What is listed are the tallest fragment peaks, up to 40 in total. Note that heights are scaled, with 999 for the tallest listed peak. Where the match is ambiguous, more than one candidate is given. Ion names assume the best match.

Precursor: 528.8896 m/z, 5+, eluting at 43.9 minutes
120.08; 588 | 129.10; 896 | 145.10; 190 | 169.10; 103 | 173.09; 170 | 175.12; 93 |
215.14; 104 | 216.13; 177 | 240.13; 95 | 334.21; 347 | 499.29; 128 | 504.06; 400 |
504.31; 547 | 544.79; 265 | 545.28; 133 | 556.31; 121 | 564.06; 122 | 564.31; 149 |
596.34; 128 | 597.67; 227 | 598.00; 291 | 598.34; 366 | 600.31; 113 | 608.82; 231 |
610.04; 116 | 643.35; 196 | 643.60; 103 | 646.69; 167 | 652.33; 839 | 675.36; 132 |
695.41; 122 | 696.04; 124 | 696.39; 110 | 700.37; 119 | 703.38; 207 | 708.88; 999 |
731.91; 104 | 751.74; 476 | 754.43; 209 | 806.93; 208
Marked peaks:
y5	598.34
y7 +GV	754.43
y12++	675.36
y13++ +L	731.91
y16+++ +AEK	597.67
y17+++ +F	646.69
y20+++ +PAF	751.74
b2 +AT	173.09
b6	556.31
b7 +F	703.38
y1-H2O	129.10
a2	145.10
Imm-F	120.08
y16+++ 13C	598.00
Possible peptides:
  ATSKPAFFAEKLHQAMKGVGTRHK (prob. 90%)
Elemental formula: C118H190N36O31S | Calculated monoisotopic mass: 2639.4118 Da | Error: -0.1 ppm | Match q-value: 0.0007 | From protein: Annexin A1 (ANXA1, P04083) | Residues: 271-294 | Observed mass: 2639.412 Da

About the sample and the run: Organisms in this study: Escherichia coli and Homo sapiens. The sample: strain: A549; material: cells. No enzymatic digestion preceded the measurement of these peptides. Which instrument and fragmentation? Orbitrap Exploris 480 and HCD.